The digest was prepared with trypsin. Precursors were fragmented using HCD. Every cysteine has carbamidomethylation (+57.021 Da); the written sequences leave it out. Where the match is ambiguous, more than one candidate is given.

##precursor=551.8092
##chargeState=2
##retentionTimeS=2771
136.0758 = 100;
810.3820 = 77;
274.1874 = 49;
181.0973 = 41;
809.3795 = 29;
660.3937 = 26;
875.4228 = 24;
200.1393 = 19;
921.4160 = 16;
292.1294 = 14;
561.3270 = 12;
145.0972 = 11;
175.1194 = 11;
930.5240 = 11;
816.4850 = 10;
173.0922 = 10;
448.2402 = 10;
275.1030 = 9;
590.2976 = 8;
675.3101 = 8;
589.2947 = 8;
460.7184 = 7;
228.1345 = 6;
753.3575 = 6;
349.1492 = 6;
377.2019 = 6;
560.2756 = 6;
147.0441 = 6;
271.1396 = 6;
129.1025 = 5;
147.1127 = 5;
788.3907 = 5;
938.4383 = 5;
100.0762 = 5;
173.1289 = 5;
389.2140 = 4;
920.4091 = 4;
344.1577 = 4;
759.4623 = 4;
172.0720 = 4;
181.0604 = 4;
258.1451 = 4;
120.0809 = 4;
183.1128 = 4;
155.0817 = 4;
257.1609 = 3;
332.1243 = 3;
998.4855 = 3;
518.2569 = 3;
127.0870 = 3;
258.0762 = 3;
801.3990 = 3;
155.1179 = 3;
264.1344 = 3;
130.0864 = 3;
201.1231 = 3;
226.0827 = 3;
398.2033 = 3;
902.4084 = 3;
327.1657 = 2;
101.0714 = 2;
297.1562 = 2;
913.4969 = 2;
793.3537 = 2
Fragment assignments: y1-H2O = 129.1025, y1-NH3 = 130.0864, a2 = 145.0972, y1 = 147.1127, b2-H2O = 155.0817, b2 = 173.0922, y2-H2O = 258.1451, b4 = 344.1577, y3 = 377.2019, y4 = 448.2402, y5 = 561.3270, y6 = 660.3937, y7 = 759.4623, y8 = 816.4850, y9-NH3 = 913.4969, y9 = 930.5240
ID: ATNGVVIATEK
Probability correct: 99%
Chemical formula: C47H83N13O17 | Theoretical neutral mass: 1101.6030 Da | Bond coverage: 8 of 10 | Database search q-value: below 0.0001 | Residues whose order the peaks leave open: A1-T2, T9-E10